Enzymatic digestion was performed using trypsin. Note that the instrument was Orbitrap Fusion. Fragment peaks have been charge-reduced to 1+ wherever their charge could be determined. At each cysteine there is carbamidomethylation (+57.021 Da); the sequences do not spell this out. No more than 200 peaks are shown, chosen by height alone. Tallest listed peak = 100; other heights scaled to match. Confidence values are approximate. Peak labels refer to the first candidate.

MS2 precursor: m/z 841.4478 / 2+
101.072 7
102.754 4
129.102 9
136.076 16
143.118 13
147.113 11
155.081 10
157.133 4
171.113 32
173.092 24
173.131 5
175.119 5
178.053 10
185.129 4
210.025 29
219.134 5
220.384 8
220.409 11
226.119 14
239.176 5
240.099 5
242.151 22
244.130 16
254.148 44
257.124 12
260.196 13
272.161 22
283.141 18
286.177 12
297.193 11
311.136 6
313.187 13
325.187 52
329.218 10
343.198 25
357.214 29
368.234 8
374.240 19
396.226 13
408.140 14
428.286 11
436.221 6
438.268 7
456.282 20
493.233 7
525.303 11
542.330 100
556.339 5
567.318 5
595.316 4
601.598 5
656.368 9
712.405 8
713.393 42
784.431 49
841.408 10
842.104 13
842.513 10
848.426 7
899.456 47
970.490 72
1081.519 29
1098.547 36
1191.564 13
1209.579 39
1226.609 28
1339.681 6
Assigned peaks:
y5	542.330
y10	970.490
b4-H2O	325.187
y8	784.431
y9	899.456
b3-H2O	254.148
y7	713.393
y12-NH3	1209.579
y11	1098.547
b2	171.113
y11-NH3	1081.519
y3-NH3	357.214
y12	1226.609
b4	343.198
AT internal	173.092
LQ internal	242.151
b3	272.161
b5	456.282
y3	374.240
NPA internal	283.141
ATA internal	244.130
ATA-H2O internal	226.119
PANL internal	396.226
a2	143.118
y2	260.196
ALQ internal	313.187
TAL internal	286.177
QQ internal	257.124
y1	147.113
y5-NH3	525.303
a5	428.286
AT-H2O internal	155.081
y6	656.368
y1-H2O	129.102
b7	712.405
b5-H2O	438.268
immonium Q	101.072
y13	1339.681
b6-NH3	567.318
AL-CO internal	157.133
AL internal	185.129
Ranking:
1) VATALQQADAGNPANLK [0.99]
Modified residues: none | Molecular formula: C71H120N22O25 | Calculated mass: 1680.8795 Da | Error: +0.9 ppm | Cleavages seen: 14 of 16 | Neutral mass: 1680.881 Da | Order not shown by the fragments: V1-A2, P13-A14